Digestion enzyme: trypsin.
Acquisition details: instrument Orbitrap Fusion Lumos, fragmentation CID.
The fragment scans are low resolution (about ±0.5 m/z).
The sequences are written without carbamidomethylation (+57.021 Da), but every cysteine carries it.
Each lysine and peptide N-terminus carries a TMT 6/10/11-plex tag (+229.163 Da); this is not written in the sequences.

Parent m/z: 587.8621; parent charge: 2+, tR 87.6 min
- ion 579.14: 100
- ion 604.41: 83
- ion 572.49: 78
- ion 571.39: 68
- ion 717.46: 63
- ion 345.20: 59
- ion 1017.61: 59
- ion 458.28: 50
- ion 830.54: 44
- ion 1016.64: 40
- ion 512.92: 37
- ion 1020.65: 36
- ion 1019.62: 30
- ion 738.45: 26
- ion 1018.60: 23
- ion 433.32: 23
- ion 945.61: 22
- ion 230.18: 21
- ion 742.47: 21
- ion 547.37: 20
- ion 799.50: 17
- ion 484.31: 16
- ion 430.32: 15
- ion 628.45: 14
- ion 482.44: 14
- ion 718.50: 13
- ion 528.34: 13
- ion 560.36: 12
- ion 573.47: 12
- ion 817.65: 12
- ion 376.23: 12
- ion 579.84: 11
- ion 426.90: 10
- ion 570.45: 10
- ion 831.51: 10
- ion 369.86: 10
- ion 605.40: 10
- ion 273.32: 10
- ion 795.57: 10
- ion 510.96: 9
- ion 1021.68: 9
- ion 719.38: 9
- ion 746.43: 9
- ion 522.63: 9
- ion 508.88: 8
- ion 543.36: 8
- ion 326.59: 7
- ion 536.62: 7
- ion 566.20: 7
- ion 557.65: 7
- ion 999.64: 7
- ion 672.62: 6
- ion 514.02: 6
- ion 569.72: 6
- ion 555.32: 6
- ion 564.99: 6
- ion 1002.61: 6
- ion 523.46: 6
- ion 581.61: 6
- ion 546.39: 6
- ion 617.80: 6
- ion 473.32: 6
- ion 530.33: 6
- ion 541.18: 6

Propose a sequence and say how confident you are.
DLLGNGK
Conf.: near certain, 99%

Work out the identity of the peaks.
y1 +K	376.23
y2 +G	433.32
y3 +N	547.37
y4 +G	604.41
y5 +L	717.46
y6 +L	830.54
b1 +D	345.20
b2 +L	458.28
b3 +L	571.39
b4 +G	628.45
b5 +N	742.47
b6 +G	799.50
y3-NH3	530.33
a2	430.32
a3	543.36
prec-H2O^2	579.14
y4 isotope	605.40
y5 isotope	718.50
y6 isotope	831.51

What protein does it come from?
Glucose 1,6-bisphosphate synthase (Pgm2l1, Q8CAA7), residues 420 to 426.

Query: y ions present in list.
y1, y2, y3, y4, y5 and y6.

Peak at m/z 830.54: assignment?
The peak at m/z 830.54 is assigned to y6, which represents the last 6 residues (LLGNGK), charge 1+.